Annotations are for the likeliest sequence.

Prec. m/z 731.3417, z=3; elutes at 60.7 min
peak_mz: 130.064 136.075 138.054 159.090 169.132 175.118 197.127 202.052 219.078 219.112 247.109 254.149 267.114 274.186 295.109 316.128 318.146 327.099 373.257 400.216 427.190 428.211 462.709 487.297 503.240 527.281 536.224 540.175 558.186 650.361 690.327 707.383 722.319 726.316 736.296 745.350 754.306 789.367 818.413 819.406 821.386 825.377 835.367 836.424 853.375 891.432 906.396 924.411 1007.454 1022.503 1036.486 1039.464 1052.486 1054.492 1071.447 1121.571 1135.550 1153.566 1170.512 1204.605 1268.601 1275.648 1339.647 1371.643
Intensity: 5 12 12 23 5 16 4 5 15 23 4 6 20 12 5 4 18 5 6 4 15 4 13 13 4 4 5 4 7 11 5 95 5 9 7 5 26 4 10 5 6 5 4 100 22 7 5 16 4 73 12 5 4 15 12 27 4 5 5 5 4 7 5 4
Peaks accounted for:
* 136.08 = imm. Y
* 159.09 = imm. W
* 169.13 = PV-CO internal
* 175.12 = y1
* 197.13 = PV internal
* 219.08 = AM[Oxidation] internal
* 247.11 = M[Oxidation]V internal
* 254.15 = GPV internal
* 274.19 = y2
* 316.13 = WE internal
* 318.15 = VAM[Oxidation] internal
* 327.10 = b2
* 373.26 = y3
* 487.30 = y4
* 503.24 = y8-NH3++
* 540.18 = b5-H2O
* 558.19 = b5
* 650.36 = y5
* 707.38 = y6
* 726.32 = a7
* 736.30 = b7-H2O
* 754.31 = b7
* 818.41 = y7-H2O
* 825.38 = a8
* 835.37 = b8-H2O
* 836.42 = y7
* 853.38 = b8
* 906.40 = b9-H2O
* 924.41 = b9
* 1007.45 = b10-CH4SO
* 1022.50 = y8
* 1071.45 = b10
* 1121.57 = y9
* 1170.51 = b11
* 1204.61 = y10-CH4SO
* 1268.60 = y10
* 1275.65 = y11-CH4SO
* 1339.65 = y11
Likeliest peptide: YM[Dioxidation]SSGPVVAM[Oxidation]VWEGYNVVR
Reliability: fairly confident
Mods: dioxidation on M2 and oxidation on M10 | Molecular formula: C97H146N24O30S2 | Theoretical neutral mass: 2191.0078 Da | Explained intensity: 75% | Bonds covered: 14 of 18 | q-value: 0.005 | Protein's organism: Homo sapiens

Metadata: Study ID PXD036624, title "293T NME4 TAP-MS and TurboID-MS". Origin (species): Homo sapiens. Experimental condition: strain: HEK293T; material: cells; treatment: bait: NME4. Enzyme used for proteolysis: trypsin. Peptides were fragmented with HCD and the spectra were recorded on Q Exactive HF.